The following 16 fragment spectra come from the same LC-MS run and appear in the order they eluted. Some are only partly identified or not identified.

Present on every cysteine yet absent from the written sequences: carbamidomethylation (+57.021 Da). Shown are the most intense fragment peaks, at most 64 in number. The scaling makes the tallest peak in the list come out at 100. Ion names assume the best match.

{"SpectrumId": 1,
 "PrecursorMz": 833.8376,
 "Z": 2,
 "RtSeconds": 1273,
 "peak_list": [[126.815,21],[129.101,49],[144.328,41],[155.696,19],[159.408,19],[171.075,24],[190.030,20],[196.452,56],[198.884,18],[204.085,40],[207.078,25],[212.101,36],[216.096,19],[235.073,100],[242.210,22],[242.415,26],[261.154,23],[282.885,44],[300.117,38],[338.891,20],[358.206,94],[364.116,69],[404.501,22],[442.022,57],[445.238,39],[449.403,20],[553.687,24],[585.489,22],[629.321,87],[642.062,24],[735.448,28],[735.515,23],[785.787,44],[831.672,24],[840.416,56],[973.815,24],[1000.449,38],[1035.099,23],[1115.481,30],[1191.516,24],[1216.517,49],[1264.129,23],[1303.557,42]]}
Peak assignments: 235.073: b2, 358.206: y3, 629.321: y6, 364.116: b3, 840.416: y8, 1216.517: y11, 129.101: y1-18, 1303.557: y12, 445.238: y4, 1000.449: y9, 300.117: b3-64, 212.101: internal PN, 1115.481: y10, 207.078: a2, 171.075: b2-64, 261.154: y2
Matches: {"M[+15.9949]SESTDCPNPSSPNK": "confident, 99%"}
Mass error: -0.2 ppm; Backbone bonds with an ion: 10 of 14; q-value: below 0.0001; Observed mass: 1665.661 Da

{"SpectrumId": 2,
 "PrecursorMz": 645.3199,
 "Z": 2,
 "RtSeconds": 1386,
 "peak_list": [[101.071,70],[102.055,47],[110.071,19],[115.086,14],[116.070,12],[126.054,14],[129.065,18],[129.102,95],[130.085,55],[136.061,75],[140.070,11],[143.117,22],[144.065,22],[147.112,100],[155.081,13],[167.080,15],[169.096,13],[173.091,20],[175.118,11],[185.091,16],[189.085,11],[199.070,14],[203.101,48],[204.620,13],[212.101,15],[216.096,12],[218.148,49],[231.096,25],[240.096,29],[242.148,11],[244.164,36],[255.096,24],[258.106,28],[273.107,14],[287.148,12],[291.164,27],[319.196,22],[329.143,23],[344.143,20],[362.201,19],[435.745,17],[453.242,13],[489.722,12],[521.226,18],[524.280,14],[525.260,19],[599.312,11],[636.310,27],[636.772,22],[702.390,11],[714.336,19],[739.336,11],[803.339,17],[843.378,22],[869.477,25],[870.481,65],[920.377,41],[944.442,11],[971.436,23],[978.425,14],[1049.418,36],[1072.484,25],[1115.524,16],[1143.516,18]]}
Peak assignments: 147.112: y1, 129.102: y1-18, 101.071: imm(Q), 130.085: y1-17, 218.148: y2, 102.055: imm(E), 636.310: precursor-18(2+), 1072.484: b10, 971.436: b9, 319.196: y3, 843.378: b8, 714.336: b7, 1143.516: b11, 1115.524: a11, 599.312: b6
Matches: {"LPPAGYDEQTAK": "possible, 55%", "PLPAGYDEQTAK": "unlikely, 5%"}
Two adjacent residues could be the other way round.
Observed mass: 1288.625 Da
Likely also present: TEQQM[+15.9949]MYAGSK (2+), giving 231.096: b2, 291.164: y3, 362.201: y4, 525.260: y5, 803.339: y7

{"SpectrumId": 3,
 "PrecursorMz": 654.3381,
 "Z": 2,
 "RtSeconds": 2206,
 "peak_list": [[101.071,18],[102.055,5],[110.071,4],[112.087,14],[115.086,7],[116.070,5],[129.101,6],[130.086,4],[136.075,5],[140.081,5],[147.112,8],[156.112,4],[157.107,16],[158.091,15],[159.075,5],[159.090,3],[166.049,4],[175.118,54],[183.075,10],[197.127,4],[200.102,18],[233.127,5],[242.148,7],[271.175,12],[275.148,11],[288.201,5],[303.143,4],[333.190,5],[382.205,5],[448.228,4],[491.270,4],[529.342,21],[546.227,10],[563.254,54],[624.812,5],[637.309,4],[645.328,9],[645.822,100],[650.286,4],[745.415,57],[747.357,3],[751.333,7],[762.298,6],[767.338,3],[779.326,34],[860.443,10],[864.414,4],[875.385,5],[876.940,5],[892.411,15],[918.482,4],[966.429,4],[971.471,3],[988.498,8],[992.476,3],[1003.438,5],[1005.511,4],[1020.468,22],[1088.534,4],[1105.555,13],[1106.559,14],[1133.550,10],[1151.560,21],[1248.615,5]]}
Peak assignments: 645.822: precursor-17(2+), 745.415: y6, 563.254: b4, 175.118: y1, 779.326: b6, 1020.468: b8, 1151.560: y9, 529.342: y4, 101.071: imm(Q), 157.107: y1-18, 892.411: b7, 158.091: y1-17, 1106.559: a9 13C, 112.087: imm(R-17), 1105.555: a9, 271.175: y2-17, 546.227: b4-17, 1133.550: b9, 860.443: y7, 645.328: precursor-18(2+), 988.498: y8, 751.333: a6, 242.148: internal LQ, 762.298: b6-17, 102.055: imm(E), 136.075: imm(Y), 288.201: y2, 1003.438: b8-17, 875.385: b7-17, 303.143: b2-17, 448.228: b3, 864.414: a7, 650.286: b5, 992.476: a8, 971.471: y8-17
Matches: {"RYQDSELQLR": "confident, 99%"}
Mass error: -1.0 ppm; Backbone bonds with an ion: 9 of 9; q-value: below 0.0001; Observed mass: 1306.662 Da

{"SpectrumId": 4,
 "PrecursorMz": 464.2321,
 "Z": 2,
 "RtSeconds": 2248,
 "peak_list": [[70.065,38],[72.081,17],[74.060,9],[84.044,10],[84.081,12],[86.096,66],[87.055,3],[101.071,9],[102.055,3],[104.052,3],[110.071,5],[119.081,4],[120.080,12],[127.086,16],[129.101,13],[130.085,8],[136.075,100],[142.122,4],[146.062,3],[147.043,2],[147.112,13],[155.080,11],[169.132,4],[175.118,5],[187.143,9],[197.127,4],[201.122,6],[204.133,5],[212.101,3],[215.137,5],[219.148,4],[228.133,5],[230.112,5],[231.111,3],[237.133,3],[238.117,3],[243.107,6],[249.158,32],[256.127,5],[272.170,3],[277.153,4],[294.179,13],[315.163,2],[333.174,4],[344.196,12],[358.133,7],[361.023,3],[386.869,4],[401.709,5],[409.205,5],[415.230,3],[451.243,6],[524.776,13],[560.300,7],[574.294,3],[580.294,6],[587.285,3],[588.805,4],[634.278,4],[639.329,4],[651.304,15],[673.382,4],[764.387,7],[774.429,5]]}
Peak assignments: 136.075: imm(Y), 86.096: imm(L/I), 249.158: a2, 651.304: y5, 129.101: y1-18, 294.179: y2, 147.112: y1, 120.080: imm(F), 84.081: imm(K-17), 84.044: imm(Q-17), 101.071: imm(Q), 130.085: y1-17, 358.133: internal NQD, 764.387: y6, 243.107: internal NQ, 409.205: y3, 228.133: internal LN, 277.153: b2, 634.278: b5, 87.055: imm(N)
Matches: {"YLNQDFK": "confident, 99%"}
Mass error: -0.1 ppm; Backbone bonds with an ion: 5 of 6; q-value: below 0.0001; Observed mass: 926.450 Da
Likely also present: GPTINIEGK (2+), giving 155.080: b2, 204.133: y2, 256.127: b3, 333.174: y3, 560.300: y5, 673.382: y6, 774.429: y7

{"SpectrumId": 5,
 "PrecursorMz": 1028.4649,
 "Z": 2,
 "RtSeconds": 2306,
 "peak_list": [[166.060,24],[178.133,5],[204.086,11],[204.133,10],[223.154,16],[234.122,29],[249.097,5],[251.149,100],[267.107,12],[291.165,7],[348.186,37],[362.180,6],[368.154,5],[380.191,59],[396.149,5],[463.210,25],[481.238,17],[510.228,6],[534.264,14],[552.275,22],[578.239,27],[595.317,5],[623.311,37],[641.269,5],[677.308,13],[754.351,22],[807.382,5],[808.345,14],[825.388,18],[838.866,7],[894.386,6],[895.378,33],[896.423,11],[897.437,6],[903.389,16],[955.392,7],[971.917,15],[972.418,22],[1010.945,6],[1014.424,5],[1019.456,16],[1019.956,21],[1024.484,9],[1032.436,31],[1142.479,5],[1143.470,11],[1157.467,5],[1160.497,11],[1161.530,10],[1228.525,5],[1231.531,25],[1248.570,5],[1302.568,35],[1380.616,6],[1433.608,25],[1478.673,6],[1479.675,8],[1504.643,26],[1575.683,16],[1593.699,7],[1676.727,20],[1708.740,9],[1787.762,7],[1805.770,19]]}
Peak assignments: 251.149: b2, 380.191: b3, 348.186: y4, 623.311: b6, 1302.568: y13, 895.378: y9, 1032.436: y10, 578.239: y6, 1504.643: y15, 463.210: y5, 1433.608: y14, 1231.531: y12, 972.418: y19(2+) 13C, 754.351: b7, 552.275: b5, 1019.956: precursor-18(2+) 13C, 1676.727: y17, 1805.770: y18, 825.388: b8, 481.238: b4, 223.154: a2, 903.389: y18(2+), 1575.683: y16, 1019.456: precursor-18(2+), 971.917: y19(2+), 534.264: b5-18, 808.345: y8, 677.308: y7, 267.107: internal HE, 1160.497: y11, 896.423: b9, 1143.470: y11-17, 204.133: y2, 1161.530: b11, 1024.484: b10, 1708.740: b16, 1479.675: b14 13C, 1787.762: y18-18, 1593.699: b15, 291.165: y3, 838.866: y17(2+), 1478.673: b14, 362.180: b3-18, 894.386: y18-18(2+), 595.317: a6, 1014.424: y10-18, 1248.570: b12, 807.382: b8-18, 1142.479: y11-18, 249.097: internal HE-18, 368.154: internal HET
Matches: {"LHETAAMAAQHSMVDDGSGK": "confident, 99%"}
Mass error: +0.1 ppm; Backbone bonds with an ion: 18 of 19; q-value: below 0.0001; Observed mass: 2054.915 Da

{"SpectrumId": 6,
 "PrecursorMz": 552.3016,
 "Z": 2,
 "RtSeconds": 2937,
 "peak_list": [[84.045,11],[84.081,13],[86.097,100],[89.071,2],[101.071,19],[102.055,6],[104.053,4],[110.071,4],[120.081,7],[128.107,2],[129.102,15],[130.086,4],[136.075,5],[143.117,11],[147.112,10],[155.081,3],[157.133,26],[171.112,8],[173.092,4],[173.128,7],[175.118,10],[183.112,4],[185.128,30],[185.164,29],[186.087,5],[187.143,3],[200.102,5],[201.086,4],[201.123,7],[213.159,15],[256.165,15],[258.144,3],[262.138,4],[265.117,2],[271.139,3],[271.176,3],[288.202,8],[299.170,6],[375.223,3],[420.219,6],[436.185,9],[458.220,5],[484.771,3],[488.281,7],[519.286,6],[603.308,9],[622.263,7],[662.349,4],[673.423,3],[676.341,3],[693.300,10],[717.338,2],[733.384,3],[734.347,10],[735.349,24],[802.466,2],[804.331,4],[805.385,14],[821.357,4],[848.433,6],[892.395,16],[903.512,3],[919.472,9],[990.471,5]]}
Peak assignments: 86.097: imm(L/I), 185.128: b2, 157.133: a2, 735.349: y7, 129.102: y1-18, 256.165: b3, 84.081: imm(K-17), 147.112: y1, 919.472: y9, 848.433: y8, 130.086: y1-17, 262.138: y2, 375.223: y3, 717.338: y7-18
Matches: {"IAAIGTSDLDK": "confident, 99%"}
Mass error: +1.5 ppm; Backbone bonds with an ion: 6 of 10; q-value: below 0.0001; Observed mass: 1102.589 Da
Likely also present: LGQAMDAELR (2+), giving 171.112: b2, 175.118: y1, 288.202: y2, 299.170: b3, 488.281: y4, 603.308: y5, 734.347: y6, 805.385: y7

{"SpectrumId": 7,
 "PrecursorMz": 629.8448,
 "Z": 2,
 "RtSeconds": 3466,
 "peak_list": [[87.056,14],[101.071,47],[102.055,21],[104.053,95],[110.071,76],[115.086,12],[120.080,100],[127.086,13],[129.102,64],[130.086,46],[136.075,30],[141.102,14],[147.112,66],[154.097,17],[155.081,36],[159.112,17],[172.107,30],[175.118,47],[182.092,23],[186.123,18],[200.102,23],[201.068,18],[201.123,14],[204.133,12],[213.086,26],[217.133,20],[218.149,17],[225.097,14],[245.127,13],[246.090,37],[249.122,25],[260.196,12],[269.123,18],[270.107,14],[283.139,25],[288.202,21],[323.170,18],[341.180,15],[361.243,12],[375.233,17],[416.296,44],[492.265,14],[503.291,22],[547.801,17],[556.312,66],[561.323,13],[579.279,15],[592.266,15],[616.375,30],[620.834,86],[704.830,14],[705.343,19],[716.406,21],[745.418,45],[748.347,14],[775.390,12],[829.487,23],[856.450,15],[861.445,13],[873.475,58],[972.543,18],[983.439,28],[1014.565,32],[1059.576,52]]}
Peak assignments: 620.834: precursor-18(2+), 873.475: y7, 1059.576: y9, 175.118: y1, 101.071: a1, 745.418: y6, 172.107: a2, 616.375: y5, 200.102: b2, 182.092: b2-18, 503.291: y4, 102.055: imm(E), 288.202: y2, 972.543: y8, 269.123: b3-18, 375.233: y3, 856.450: y7-17, 270.107: b3-17
Matches: {"QASVQELQSLR": "probable, 90%"}
Mass error: +5.8 ppm; Backbone bonds with an ion: 9 of 10; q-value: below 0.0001; Observed mass: 1257.675 Da

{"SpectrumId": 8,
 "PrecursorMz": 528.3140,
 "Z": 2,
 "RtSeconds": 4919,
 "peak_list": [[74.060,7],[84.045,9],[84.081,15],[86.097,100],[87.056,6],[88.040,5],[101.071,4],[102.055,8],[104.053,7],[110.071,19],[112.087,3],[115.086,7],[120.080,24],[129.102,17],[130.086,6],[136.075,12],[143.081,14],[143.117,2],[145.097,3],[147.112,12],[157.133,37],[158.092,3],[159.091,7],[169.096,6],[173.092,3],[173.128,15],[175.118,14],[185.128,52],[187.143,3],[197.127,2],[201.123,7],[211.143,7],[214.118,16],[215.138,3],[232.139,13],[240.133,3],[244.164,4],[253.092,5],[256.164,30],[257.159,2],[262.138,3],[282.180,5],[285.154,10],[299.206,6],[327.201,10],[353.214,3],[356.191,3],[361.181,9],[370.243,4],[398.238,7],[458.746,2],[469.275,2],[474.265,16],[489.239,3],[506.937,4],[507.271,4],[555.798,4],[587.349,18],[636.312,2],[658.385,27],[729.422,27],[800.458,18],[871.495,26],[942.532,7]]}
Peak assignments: 86.097: imm(L/I), 185.128: b2, 157.133: a2, 256.164: b3, 658.385: y6, 729.422: y7, 871.495: y9, 800.458: y8, 587.349: y5, 214.118: internal AAA, 474.265: y4, 143.081: internal AA, 175.118: y1, 232.139: y2, 285.154: internal AAAA, 327.201: b4, 361.181: y3, 84.045: imm(E-18), 102.055: imm(E), 115.086: internal AA-28, 942.532: y10, 398.238: b5, 299.206: a4, 370.243: a5, 158.092: y1-17, 112.087: imm(R-17), 469.275: b6
Matches: {"LAAAAALLEGR": "confident, 99%"}
Mass error: -0.0 ppm; Backbone bonds with an ion: 10 of 10; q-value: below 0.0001; Observed mass: 1054.613 Da

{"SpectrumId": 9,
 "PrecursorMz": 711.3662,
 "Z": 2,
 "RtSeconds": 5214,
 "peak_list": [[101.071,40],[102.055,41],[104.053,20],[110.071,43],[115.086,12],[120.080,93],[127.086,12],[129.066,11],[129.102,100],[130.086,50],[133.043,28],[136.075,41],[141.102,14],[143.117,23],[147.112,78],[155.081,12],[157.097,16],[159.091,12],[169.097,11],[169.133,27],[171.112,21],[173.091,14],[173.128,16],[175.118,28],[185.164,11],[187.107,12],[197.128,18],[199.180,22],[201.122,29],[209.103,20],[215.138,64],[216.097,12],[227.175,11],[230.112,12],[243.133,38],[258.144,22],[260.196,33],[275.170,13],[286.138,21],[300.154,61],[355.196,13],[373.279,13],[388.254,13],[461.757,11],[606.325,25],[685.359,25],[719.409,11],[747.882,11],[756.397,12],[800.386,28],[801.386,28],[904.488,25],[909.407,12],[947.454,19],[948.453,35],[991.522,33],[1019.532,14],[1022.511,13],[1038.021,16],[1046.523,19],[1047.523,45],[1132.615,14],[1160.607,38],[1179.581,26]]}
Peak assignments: 129.102: y1-18, 147.112: y1, 215.138: a2, 300.154: b3, 130.086: y1-17, 102.055: imm(E), 101.071: imm(Q), 243.133: b2, 991.522: y9, 1179.581: y11, 606.325: y5, 904.488: y8, 258.144: y2-17, 104.053: imm(M), 275.170: y2, 388.254: y3, 719.409: y6
Matches: {"LEGMSGQLSMLQK": "probable, 90%"}
Mass error: +8.7 ppm; Backbone bonds with an ion: 9 of 12; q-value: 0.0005; Observed mass: 1420.718 Da

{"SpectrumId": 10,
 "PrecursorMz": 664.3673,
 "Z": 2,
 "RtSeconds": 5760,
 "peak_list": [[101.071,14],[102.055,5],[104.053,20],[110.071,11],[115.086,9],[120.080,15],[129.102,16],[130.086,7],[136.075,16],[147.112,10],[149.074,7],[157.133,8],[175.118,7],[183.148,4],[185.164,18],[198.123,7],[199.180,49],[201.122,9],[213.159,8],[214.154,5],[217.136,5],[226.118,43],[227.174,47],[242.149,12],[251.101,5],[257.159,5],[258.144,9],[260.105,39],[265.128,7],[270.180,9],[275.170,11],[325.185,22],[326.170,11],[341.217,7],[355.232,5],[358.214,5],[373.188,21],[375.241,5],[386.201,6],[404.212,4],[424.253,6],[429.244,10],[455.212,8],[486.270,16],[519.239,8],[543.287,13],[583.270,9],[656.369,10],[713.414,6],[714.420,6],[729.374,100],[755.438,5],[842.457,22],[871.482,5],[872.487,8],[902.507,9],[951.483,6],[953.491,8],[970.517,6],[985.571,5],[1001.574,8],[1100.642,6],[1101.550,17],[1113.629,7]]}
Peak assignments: 729.374: y6, 199.180: a2, 227.174: b2, 260.105: internal MQ, 842.457: y7, 373.188: internal LMQ, 104.053: imm(M), 1101.550: y9, 129.102: y1-18, 486.270: b4, 101.071: imm(Q), 242.149: internal QI, 275.170: y2, 326.170: internal PLD, 147.112: y1, 583.270: internal PLDEQ, 258.144: y2-17, 953.491: y8-17, 519.239: y4, 455.212: internal PLDE, 130.086: y1-17, 970.517: y8, 386.201: y3-18, 358.214: b3, 214.154: internal QI-28, 102.055: imm(E), 257.159: y2-18, 404.212: y3
Matches: {"ILMQIPLDEQK": "confident, 99%"}
Mass error: -1.3 ppm; Backbone bonds with an ion: 8 of 10; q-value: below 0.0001; Observed mass: 1326.720 Da
Likely also present: VLGAISAPDLIQK (2+), giving 213.159: b2, 270.180: b3, 341.217: b4, 713.414: y6, 871.482: y8

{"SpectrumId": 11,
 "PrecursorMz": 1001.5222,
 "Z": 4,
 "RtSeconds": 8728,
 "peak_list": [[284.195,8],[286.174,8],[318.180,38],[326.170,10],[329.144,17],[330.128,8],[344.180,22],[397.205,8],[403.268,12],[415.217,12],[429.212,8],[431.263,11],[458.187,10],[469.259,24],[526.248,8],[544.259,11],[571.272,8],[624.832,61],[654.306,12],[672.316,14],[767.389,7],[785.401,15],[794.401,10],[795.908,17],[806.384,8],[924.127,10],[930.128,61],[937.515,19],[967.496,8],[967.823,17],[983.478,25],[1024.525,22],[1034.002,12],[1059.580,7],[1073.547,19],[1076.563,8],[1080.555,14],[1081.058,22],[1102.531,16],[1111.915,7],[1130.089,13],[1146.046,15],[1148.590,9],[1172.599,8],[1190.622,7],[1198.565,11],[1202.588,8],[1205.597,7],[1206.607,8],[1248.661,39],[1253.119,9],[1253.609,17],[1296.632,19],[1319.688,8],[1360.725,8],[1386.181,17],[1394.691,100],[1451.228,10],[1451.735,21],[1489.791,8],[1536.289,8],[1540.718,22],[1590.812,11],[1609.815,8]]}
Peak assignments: 1394.691: y24(2+), 624.832: y10(2+), 930.128: y24(3+), 1248.661: y10, 318.180: internal IFG, 983.478: y16(2+), 469.259: y7(2+), 1024.525: y27(3+), 344.180: b3, 1451.735: y25(2+) 13C, 1296.632: y22(2+), 937.515: y7, 1073.547: y28(3+), 1386.181: y24-17(2+), 795.908: y13(2+), 967.823: y25(3+), 329.144: internal AEQ, 1102.531: y18(2+), 785.401: b7, 1146.046: y19(2+), 672.316: b6, 1034.002: y17(2+), 415.217: b4, 654.306: b6-18, 544.259: b5, 431.263: internal IFGL, 1590.812: y13, 326.170: b3-18, 458.187: internal EAEQ, 1451.228: y25(2+), 1253.119: y21(2+), 526.248: b5-18, 1202.588: y20(2+), 330.128: internal EAE, 284.195: internal GLL, 397.205: b4-18, 1609.815: y28(2+), 1536.289: y27(2+), 767.389: b7-18
Matches: {"TLEAEQIFGLLPVSTLSHTPYDVQDPVDCLHVRPR": "probable, 90%"}
Mass error: +7.2 ppm; Backbone bonds with an ion: 18 of 34; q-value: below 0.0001; Observed mass: 4002.060 Da

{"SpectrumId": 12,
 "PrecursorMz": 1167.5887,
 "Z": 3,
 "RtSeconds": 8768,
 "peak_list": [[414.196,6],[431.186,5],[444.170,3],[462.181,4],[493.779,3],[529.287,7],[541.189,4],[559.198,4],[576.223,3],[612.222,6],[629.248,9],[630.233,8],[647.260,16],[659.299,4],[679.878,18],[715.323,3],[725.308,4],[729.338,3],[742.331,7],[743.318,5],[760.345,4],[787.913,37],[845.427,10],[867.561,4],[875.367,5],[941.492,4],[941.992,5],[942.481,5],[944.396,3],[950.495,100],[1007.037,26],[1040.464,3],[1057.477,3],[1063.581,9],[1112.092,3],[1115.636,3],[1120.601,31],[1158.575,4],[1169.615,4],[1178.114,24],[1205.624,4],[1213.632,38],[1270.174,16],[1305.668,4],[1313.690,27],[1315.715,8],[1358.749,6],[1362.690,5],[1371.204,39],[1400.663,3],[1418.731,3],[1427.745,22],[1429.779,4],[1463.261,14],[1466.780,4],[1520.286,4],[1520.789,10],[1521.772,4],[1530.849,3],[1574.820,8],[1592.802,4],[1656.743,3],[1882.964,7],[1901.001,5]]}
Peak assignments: 950.495: y17(2+), 1371.204: y25(2+), 1213.632: y22(2+), 787.913: y14(2+), 1120.601: y20(2+), 1313.690: y24(2+), 1007.037: y18(2+), 1178.114: y21(2+), 1427.745: y26(2+), 679.878: y12(2+), 1270.174: y23(2+), 647.260: b7, 1463.261: y27(2+), 845.427: y15(2+), 1520.789: y28(2+) 13C, 1063.581: y19(2+), 629.248: b7-18, 1574.820: y14, 630.233: b7-17, 529.287: y4, 742.331: b8-18, 1882.964: y17-17, 414.196: internal NALD, 1358.749: y12, 941.992: y17-17(2+), 1362.690: y25-17(2+), 875.367: b9, 743.318: b8-17, 1520.286: y28(2+), 941.492: y17-18(2+), 760.345: b8, 462.181: b5, 559.198: b6-17, 444.170: b5-18, 576.223: b6, 493.779: y8(2+), 1418.731: y26-18(2+), 1057.477: b11-18, 1112.092: y20-17(2+), 944.396: b10-18
Matches: {"TDTGSNALDSLADNIIPIDTDATSLSTLRPWAR": "confident, 99%"}
Mass error: +0.3 ppm; Backbone bonds with an ion: 17 of 32; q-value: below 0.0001; Observed mass: 3499.744 Da

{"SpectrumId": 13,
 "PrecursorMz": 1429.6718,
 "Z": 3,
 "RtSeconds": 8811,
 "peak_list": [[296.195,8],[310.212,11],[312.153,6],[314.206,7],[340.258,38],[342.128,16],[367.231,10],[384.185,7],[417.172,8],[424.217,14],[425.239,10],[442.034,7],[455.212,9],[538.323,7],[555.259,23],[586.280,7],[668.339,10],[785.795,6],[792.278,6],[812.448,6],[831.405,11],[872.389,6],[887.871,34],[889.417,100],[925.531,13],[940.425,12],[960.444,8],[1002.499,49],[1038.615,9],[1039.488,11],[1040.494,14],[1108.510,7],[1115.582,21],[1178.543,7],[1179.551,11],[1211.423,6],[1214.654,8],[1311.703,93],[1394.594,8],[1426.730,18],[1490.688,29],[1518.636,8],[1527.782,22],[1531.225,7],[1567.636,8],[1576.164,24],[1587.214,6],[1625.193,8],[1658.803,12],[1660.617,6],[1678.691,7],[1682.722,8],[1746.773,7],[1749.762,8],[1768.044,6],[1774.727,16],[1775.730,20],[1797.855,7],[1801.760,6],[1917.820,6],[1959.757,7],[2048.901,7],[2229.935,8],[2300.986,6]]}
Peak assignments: 340.258: b3, 1490.688: y12, 555.259: y4, 424.217: y3, 925.531: b8, 831.405: y6, 668.339: y5, 1038.615: b9, 1625.193: y28(2+), 960.444: y7, 2048.901: y18, 1178.543: y9, 1917.820: y33(2+)
Matches: {"LLLLSEQQLVDCAQDFNNHGCNGGLPSQAFEYIMYNK": "probable, 90%"}
Mass error: +1.5 ppm; Backbone bonds with an ion: 12 of 36; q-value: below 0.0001; Observed mass: 4285.994 Da

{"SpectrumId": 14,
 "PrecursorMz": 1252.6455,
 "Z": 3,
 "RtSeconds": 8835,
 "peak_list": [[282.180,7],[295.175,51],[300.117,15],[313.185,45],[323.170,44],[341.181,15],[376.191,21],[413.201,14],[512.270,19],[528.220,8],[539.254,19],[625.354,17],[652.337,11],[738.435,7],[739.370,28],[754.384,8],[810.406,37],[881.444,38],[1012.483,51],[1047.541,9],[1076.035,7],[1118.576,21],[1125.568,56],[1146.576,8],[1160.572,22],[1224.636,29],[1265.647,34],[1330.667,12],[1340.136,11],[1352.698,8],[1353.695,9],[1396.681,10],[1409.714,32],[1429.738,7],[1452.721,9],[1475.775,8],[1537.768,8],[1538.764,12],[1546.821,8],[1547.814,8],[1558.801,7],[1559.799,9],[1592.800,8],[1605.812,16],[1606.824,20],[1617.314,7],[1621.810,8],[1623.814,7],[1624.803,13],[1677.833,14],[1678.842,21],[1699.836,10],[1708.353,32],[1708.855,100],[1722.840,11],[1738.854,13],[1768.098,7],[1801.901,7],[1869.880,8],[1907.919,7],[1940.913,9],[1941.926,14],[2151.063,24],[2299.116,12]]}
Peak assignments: 1708.855: y33(2+) 13C, 1125.568: y11, 1012.483: y10, 313.185: a4, 323.170: b4-18, 881.444: y9, 810.406: y8, 1409.714: y14, 1708.353: y33(2+), 1224.636: y12, 739.370: y7, 2151.063: y21, 376.191: y4, 1606.824: b16 13C, 539.254: y5, 512.270: internal PSDLV, 625.354: internal PSDLVL, 1605.812: b16, 300.117: internal PSD, 341.181: b4, 413.201: internal PSDL, 1941.926: y19 13C, 1624.803: y16, 1738.854: y17, 1538.764: y15 13C, 652.337: y6, 1699.836: y33-17(2+), 1452.721: y28(2+), 1353.695: y13 13C, 1940.913: y19, 1352.698: y13, 1869.880: y18, 1537.768: y15, 1558.801: y30(2+), 1076.035: y21(2+), 282.180: internal PLA
Matches: {"GPSVPSDLVLIGDHAFPLAMNSQGQVLMAASLYGSGR": "probable, 90%"}
Mass error: +8.9 ppm; Backbone bonds with an ion: 20 of 36; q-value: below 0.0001; Observed mass: 3754.915 Da

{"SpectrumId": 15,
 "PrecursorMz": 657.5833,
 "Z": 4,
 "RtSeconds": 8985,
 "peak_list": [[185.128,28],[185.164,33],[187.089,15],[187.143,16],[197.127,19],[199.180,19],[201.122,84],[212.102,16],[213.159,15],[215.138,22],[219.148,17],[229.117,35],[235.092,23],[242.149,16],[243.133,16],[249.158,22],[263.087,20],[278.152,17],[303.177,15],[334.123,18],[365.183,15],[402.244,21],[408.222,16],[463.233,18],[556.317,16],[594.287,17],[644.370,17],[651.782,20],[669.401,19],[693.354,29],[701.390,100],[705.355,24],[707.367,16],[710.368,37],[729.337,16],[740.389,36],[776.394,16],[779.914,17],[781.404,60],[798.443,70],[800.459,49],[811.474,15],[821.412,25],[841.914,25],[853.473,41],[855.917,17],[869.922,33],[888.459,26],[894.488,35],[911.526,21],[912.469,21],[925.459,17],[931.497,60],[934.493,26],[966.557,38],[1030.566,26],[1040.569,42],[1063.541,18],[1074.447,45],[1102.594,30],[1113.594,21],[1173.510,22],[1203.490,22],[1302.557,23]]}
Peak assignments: 201.122: a2, 853.473: y7, 966.557: y8, 740.389: y6, 229.117: b2, 1302.557: b11, 1113.594: y9, 912.469: b8, 651.782: b11(2+), 187.143: y3(2+)
Matches: {"VEGELRDICDDVLM[+15.9949]LLDDHLIK": "probable, 90%"}
Mass error: +2.2 ppm; Backbone bonds with an ion: 8 of 21; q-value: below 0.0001; Observed mass: 2626.304 Da

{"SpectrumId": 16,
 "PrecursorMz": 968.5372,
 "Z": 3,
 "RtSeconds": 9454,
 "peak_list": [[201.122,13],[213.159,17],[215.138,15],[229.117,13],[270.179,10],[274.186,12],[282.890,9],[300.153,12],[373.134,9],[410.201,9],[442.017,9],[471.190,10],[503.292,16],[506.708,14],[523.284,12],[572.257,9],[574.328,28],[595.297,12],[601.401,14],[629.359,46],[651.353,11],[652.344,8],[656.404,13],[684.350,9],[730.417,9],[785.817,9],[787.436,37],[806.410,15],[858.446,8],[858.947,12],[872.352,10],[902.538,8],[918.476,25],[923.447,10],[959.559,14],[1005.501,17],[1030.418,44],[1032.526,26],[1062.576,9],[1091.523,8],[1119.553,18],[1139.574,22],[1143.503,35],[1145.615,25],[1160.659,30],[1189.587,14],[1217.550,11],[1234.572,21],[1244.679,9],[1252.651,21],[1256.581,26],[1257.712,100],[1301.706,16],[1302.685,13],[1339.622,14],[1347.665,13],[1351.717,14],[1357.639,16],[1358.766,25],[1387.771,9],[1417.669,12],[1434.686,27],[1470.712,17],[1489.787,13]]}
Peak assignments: 1257.712: y11, 629.359: y11(2+), 1160.659: y10, 1032.526: b10, 1358.766: y12, 1145.615: b11, 1301.706: b13, 601.401: y5, 1489.787: y13, 300.153: b3, 651.353: b13(2+), 270.179: internal IVG, 1244.679: b12
Matches: {"GELGGKFETLIVGLMTPPLAYDVTLLR": "probable, 90%"}
Mass error: +0.7 ppm; Backbone bonds with an ion: 10 of 26; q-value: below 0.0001; Observed mass: 2902.590 Da

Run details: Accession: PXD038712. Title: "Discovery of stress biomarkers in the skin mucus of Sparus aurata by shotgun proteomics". Origin (species): Sparus aurata. Proteolysis was carried out with trypsin. Spectrometer: Q Exactive.